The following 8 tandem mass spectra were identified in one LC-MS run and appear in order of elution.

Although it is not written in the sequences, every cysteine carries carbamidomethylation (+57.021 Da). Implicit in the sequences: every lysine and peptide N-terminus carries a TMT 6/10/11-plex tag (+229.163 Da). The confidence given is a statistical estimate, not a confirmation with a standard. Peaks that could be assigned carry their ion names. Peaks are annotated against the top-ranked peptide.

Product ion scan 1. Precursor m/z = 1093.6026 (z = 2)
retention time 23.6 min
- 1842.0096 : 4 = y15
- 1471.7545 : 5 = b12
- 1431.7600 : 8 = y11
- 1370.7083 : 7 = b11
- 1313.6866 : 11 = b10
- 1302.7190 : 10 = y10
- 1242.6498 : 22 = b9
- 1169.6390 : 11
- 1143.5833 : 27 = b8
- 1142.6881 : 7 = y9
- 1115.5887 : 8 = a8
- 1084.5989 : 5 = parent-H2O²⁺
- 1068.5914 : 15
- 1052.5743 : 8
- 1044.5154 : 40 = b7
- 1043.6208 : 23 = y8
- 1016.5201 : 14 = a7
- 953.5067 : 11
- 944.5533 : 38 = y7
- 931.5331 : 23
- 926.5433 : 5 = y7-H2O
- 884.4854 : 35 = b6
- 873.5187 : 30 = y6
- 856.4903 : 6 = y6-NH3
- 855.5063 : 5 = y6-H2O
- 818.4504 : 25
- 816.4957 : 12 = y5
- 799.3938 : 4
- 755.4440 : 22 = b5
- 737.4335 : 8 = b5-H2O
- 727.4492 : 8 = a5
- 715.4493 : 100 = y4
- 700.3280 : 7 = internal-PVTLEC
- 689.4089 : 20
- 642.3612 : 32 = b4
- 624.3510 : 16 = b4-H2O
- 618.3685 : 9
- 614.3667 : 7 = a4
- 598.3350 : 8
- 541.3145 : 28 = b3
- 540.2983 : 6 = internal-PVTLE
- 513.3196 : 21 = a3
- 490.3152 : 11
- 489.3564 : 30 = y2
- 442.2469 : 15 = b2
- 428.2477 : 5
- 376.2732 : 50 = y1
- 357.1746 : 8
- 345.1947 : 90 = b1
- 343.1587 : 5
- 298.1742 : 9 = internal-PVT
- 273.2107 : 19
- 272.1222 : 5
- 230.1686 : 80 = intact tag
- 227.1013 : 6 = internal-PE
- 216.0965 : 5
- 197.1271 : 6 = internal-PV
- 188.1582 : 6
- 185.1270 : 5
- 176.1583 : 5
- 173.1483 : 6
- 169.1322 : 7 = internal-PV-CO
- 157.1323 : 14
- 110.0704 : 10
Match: DPVTLECVVAGTPELK, 0.99

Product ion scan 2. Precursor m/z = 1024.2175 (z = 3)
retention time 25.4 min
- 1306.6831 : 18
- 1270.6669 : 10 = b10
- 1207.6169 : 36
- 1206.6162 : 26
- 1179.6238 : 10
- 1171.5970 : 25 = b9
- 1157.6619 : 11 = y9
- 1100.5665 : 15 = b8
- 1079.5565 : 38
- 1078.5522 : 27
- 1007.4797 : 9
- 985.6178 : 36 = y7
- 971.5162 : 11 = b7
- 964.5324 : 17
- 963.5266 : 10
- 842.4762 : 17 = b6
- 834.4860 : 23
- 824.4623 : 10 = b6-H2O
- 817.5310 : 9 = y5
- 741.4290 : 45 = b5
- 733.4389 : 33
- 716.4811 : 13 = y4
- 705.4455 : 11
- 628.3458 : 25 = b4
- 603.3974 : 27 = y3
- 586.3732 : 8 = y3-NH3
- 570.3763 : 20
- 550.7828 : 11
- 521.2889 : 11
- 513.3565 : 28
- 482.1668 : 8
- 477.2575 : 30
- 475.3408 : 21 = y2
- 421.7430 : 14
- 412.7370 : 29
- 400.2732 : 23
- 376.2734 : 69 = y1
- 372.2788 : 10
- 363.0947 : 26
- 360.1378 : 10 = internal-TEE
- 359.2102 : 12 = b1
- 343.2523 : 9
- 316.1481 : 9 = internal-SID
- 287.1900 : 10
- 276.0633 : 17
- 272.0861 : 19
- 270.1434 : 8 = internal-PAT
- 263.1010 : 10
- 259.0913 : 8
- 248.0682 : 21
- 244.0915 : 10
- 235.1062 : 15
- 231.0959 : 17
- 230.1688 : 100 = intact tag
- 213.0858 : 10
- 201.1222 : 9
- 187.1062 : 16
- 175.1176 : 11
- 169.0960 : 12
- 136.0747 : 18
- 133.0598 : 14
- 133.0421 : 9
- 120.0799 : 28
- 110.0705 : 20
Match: EPATITEEAVSIDVTQGDPATLQVK, 0.99

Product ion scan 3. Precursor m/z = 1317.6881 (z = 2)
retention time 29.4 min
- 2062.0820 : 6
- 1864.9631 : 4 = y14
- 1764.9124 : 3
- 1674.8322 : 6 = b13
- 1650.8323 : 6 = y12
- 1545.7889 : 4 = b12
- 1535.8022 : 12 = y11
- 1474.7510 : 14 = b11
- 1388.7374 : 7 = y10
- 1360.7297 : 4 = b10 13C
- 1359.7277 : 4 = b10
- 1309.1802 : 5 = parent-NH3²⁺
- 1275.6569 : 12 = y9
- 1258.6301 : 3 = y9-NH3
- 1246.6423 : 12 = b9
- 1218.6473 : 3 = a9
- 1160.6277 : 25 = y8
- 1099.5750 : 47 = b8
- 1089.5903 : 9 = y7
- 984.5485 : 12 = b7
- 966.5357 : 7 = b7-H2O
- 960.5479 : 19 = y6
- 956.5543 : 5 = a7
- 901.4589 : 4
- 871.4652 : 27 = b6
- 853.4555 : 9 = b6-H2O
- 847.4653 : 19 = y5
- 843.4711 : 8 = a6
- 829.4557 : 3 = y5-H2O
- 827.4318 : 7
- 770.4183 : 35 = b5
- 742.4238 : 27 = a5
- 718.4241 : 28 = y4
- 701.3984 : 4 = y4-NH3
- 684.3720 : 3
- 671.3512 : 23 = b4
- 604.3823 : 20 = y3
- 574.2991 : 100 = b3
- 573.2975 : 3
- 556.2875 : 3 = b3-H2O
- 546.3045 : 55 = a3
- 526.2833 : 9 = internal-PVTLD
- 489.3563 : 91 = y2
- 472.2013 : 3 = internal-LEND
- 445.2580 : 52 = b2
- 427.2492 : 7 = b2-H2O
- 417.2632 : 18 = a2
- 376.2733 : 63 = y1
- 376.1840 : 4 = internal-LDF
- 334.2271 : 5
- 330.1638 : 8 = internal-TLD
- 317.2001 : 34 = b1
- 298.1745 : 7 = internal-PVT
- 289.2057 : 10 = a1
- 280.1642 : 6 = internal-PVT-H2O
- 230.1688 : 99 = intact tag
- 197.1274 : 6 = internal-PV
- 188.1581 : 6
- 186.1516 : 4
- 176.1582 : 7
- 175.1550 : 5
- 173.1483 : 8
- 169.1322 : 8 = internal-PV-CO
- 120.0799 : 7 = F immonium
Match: SQEPVTLDFLDAELENDIK, 0.99

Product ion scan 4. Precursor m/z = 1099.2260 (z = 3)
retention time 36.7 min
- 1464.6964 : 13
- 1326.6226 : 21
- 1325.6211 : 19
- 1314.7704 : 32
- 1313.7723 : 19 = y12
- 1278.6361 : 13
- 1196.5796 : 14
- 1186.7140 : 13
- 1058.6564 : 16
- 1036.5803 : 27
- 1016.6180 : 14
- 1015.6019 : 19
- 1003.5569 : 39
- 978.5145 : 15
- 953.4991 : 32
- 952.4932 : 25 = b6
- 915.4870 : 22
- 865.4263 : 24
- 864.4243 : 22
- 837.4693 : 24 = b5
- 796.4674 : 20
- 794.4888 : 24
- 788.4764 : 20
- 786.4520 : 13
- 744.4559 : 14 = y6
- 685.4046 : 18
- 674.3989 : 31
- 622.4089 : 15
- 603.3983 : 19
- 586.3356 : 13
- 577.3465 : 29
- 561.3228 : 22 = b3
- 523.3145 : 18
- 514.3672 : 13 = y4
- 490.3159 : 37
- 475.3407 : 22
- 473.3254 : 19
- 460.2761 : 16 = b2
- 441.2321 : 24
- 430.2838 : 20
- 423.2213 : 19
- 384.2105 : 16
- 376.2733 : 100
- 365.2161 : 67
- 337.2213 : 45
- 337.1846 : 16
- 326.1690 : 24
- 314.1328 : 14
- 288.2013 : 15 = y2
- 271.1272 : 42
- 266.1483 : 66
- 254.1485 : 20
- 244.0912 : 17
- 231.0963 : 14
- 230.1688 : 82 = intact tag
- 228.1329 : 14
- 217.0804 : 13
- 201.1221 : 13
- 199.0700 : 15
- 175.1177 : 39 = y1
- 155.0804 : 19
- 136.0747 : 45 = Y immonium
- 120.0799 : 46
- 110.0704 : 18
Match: MVTLYDNEEVGSESAQGAQSLLTELILR, 0.90

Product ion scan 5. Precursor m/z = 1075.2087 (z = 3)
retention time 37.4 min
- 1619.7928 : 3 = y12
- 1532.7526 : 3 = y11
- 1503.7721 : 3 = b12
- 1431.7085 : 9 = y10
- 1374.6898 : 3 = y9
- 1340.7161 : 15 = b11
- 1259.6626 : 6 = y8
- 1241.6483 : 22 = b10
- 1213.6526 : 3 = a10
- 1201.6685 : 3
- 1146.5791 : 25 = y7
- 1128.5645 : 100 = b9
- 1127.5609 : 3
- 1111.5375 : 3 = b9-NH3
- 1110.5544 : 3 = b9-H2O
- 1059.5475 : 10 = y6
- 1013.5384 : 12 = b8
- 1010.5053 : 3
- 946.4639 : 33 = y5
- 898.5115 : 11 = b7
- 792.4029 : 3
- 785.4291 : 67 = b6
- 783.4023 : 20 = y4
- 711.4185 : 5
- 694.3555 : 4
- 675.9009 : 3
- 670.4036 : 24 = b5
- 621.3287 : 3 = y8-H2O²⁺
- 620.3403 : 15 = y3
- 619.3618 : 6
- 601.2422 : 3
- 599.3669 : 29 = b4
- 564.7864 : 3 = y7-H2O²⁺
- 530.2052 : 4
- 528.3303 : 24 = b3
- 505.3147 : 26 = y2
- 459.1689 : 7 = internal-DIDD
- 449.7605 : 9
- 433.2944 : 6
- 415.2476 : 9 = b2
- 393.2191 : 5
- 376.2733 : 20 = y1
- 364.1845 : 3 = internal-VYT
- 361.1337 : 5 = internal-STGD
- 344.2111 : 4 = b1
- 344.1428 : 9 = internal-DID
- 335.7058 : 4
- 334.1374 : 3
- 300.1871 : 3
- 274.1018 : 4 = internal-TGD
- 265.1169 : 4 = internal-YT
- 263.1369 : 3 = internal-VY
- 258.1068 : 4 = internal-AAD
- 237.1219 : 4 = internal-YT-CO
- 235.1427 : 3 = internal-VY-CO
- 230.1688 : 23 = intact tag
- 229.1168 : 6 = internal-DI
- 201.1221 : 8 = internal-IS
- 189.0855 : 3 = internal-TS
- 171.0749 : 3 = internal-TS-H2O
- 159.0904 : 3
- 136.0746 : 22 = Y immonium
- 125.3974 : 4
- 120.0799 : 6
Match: NALAADIDDIVYTSTGDISIYYDEK, 0.99

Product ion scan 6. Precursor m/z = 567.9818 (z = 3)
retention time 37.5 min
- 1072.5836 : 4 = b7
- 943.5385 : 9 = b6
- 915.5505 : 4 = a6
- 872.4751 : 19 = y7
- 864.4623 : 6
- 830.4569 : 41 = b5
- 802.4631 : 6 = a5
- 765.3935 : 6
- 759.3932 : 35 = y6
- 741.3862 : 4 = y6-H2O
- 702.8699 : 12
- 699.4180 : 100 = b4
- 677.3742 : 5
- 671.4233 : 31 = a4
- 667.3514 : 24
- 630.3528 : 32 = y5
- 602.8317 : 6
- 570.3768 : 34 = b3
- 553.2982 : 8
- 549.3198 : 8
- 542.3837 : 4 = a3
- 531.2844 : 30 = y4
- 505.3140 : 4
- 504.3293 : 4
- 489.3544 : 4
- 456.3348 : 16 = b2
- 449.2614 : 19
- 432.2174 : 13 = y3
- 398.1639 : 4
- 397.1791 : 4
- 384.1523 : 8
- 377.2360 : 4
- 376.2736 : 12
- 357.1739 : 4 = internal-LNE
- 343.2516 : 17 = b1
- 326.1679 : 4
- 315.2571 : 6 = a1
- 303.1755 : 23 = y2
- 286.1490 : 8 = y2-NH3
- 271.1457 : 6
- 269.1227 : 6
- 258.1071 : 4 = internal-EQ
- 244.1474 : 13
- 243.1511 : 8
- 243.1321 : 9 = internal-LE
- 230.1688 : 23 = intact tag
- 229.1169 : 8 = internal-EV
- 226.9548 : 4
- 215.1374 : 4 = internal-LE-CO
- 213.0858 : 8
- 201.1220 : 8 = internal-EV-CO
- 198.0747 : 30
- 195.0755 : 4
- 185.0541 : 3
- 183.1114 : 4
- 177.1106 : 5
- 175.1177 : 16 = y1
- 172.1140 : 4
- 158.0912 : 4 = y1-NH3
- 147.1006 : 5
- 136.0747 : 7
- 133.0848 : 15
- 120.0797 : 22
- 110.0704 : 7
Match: ILNEMLEVVEQR, 0.99

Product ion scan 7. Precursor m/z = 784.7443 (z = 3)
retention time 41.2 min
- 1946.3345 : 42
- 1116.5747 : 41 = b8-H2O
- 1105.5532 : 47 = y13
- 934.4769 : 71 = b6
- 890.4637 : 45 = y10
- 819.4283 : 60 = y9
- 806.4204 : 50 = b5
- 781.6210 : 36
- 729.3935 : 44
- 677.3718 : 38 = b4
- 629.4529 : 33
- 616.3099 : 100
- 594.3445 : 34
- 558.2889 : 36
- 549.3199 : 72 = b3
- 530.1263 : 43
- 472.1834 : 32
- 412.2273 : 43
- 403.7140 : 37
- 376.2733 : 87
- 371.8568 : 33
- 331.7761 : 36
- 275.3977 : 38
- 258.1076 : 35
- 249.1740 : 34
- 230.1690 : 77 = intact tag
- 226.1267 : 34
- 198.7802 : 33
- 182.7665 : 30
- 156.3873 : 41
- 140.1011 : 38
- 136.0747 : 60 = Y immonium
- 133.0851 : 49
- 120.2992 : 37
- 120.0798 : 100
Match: YGVQEQVTISGAAGTAASVSAR, 0.90

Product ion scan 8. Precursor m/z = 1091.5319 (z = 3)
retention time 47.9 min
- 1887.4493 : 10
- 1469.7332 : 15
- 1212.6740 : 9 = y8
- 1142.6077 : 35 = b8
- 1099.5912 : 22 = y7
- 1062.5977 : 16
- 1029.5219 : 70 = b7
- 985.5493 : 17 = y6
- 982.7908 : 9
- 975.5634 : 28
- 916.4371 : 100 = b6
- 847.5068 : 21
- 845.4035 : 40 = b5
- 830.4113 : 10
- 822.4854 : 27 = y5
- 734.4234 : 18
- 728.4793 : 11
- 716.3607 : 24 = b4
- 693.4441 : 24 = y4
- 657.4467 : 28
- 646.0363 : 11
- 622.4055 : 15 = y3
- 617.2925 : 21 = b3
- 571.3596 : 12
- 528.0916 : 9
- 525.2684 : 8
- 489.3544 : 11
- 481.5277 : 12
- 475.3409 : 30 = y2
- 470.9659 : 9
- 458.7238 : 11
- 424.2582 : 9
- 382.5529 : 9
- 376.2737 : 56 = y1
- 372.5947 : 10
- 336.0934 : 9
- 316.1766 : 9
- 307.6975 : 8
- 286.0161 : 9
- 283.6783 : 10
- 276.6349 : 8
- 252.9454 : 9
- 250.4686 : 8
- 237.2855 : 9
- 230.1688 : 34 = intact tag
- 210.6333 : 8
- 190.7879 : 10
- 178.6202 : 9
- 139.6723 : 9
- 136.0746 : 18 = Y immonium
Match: EEEVEALLAGQEDSNGCINYEAFVK, 0.99

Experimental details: Proteins were proteolysed with trypsin. Tandem mass spectra were obtained by HCD.